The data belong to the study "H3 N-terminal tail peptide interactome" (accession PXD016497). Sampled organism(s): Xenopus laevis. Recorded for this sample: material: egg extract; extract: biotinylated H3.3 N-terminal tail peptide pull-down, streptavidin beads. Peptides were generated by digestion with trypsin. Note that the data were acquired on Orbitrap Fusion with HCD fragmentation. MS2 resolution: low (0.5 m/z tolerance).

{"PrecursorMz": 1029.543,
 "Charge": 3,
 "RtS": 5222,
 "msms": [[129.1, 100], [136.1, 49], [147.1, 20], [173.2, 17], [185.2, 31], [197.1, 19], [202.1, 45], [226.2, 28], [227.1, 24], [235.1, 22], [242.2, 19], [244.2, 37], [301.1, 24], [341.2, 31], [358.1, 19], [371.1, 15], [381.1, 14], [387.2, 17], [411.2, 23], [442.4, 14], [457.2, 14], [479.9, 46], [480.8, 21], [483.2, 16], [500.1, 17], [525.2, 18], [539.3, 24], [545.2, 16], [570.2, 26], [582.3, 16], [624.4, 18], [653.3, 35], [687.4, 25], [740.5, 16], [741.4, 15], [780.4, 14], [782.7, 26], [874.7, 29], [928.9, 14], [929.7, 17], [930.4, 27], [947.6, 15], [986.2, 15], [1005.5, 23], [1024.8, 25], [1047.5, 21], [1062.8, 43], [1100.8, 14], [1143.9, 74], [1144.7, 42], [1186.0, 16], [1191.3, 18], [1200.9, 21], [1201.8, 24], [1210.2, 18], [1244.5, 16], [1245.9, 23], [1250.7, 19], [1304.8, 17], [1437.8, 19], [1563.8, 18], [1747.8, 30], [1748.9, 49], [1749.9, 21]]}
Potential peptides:
* SNVSSLVNPSLLQPSPVWVDQVSAGSYKK (90%)
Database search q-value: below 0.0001; Order not fixed by the main ion series: S1-N2, S4-L6, P9-Q13, P14-S15, P16-S23, S26-K28
Peak assignments:
147.1  y1
525.2  y4
582.3  y5
653.3  y6
1563.8  y14
782.7  y14^2+
1747.8  y16
874.7  y16^2+
1143.9  y21^2+
1200.9  y22^2+
1250.7  y23^2+
202.1  b2
301.1  b3
687.4  b7
129.1  y1-H2O
371.1  b4-NH3
457.2  b5-H2O
570.2  b6-H2O
136.1  imm. Y